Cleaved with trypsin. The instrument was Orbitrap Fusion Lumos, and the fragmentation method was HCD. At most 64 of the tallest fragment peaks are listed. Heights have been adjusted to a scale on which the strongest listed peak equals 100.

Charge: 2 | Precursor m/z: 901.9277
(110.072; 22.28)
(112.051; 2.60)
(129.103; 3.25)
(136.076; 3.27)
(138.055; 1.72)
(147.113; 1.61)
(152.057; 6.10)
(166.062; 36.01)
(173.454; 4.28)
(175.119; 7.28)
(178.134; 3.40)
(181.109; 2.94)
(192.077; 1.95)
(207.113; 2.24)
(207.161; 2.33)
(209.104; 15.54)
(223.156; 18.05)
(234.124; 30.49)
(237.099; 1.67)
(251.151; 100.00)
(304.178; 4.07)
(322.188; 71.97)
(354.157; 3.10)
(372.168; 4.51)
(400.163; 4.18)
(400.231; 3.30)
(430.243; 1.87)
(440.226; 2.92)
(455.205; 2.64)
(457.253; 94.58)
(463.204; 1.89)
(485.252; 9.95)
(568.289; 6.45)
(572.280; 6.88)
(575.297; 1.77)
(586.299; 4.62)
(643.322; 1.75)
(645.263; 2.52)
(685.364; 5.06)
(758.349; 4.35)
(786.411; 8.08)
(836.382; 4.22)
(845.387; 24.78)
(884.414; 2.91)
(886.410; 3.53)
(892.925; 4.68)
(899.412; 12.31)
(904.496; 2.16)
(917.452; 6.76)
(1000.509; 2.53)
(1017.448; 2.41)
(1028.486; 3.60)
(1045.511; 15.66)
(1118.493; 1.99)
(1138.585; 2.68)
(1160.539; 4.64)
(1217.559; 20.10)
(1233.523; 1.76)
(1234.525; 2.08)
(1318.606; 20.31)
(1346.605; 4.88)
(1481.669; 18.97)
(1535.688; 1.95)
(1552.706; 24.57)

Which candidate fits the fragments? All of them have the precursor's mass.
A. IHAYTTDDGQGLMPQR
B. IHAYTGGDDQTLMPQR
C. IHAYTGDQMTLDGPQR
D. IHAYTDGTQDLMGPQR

Answer: C
The number of matched b and y ions is 11 for A, 13 for B, 24 for C and 15 for D.

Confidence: 0.99
Annotated peaks:
- H immonium, 110.07
- Y immonium, 136.08
- y1, 175.12
- int(HA-CO), 181.11
- int(HA), 209.10
- a2, 223.16
- b2, 251.15
- b3-H2O, 304.18
- b3, 322.19
- int(HAY), 372.17
- y3, 400.23
- y4-NH3, 440.23
- y4, 457.25
- b4, 485.25
- b5-H2O, 568.29
- y5, 572.28
- b5, 586.30
- b6, 643.32
- y6, 685.36
- b7, 758.35
- y7, 786.41
- y15-H2O 2+, 836.38
- y15 2+, 845.39
- b8, 886.41
- precursor-H2O 2+, 892.93
- y8, 917.45
- b9, 1017.45
- y9-NH3, 1028.49
- y9, 1045.51
- b10, 1118.49
- y10, 1160.54
- y11, 1217.56
- y12, 1318.61
- b12, 1346.61
- y13, 1481.67
- y14-NH3, 1535.69
- y14, 1552.71